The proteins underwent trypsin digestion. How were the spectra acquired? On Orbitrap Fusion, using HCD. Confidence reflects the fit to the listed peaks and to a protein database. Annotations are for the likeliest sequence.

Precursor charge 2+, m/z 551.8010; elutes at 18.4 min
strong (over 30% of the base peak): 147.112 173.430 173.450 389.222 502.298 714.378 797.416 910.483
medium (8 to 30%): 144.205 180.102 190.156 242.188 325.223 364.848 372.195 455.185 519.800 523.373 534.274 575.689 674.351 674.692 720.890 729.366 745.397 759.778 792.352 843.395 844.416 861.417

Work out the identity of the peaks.
714.378 y7
797.416 y8-CH4SO
502.298 y5
147.112 y1
389.222 b3
843.395 b8
519.800 precursor-CH4SO++
861.417 y8
325.223 b3-CH4SO
729.366 b7
242.188 b2
372.195 b3-NH3

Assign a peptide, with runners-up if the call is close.
  KLM(ox)PDAGNIK (prob. 99%)

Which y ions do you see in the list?
y1, y5, y7 and y8.

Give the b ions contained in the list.
b2, b3, b7 and b8.